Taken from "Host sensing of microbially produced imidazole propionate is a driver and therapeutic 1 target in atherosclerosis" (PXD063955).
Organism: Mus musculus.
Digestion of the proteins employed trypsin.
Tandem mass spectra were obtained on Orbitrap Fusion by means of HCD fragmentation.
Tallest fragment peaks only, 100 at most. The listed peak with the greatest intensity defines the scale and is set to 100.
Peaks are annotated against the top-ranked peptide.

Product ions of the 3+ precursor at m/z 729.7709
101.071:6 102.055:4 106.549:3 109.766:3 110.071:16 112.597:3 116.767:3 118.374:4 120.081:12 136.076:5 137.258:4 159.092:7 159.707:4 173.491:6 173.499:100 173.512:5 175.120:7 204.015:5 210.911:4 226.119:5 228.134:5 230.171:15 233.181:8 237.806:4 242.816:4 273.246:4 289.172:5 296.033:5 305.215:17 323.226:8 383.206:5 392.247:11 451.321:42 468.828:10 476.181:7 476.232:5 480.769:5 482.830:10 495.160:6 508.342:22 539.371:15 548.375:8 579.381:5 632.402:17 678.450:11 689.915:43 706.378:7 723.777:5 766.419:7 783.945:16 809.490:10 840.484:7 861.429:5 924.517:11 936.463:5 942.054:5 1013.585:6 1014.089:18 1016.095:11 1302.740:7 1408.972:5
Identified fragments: 451.321 (y1), 508.342 (y2), 678.450 (y4), 809.490 (y5), 924.517 (y6), 482.830 (b4 2+), 539.371 (b5 2+), 632.402 (b7 2+), 689.915 (b8 2+), 783.945 (b10 2+), 840.484 (b11 2+), 228.134 (internal GGI), 305.215 (intact tag)
Possible sequences:
#1 (tmtpro)-K(tmtpro)GGILADDMGLGK(tmtpro) [0.99]
PTMs: a TMTpro tag on the N-terminus, a TMTpro tag on K1 and a TMTpro tag on K13; Intensity explained: 36%; Bonds covered: 8 of 12; Source protein: DNA excision repair protein ERCC-6-like (Ercc6l, Q8BHK9); Residues: 117-129; Protein's organism: Mus musculus; Neutral mass: 2186.291 Da